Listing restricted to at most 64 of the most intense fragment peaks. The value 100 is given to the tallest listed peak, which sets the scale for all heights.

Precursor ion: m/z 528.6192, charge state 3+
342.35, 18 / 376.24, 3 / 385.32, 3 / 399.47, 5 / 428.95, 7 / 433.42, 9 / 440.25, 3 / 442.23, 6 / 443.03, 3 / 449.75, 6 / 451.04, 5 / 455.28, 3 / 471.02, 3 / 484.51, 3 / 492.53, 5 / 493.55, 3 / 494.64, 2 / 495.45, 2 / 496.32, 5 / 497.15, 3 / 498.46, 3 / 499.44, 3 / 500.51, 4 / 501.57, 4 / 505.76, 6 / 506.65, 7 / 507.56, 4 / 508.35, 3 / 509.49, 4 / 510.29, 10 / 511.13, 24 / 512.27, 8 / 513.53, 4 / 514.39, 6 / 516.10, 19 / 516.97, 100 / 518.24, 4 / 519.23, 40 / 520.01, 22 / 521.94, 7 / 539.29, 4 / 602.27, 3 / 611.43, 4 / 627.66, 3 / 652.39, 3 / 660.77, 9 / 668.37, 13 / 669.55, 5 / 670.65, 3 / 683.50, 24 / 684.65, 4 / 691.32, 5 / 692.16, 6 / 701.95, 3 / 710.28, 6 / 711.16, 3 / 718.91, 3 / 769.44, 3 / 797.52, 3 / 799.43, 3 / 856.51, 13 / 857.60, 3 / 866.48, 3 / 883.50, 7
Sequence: EGDRVETNPQLVVK
Probability: 99%
Other candidates: none
Modified residues: none; Formula: C67H114N20O24; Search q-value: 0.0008; Observed mass: 1582.836 Da; Stretches of unproven order: E1-T7, P9-K14
Marked peaks: y_6²⁺ 342.35, b_12-H2O²⁺ 660.77, b_6-H2O 668.37, b_6-H2O 13C 669.55, y_6 683.50, y_6 13C 684.65, y_7 797.52

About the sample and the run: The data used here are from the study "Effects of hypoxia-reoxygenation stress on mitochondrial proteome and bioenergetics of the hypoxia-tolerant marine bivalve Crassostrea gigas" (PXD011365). Sample from Magallana gigas. Experimental condition: material: gill mitochondria. The protease here was trypsin. The technique used to fragment the peptides was CID. Fragment masses are of low resolution, good to about 0.5 m/z.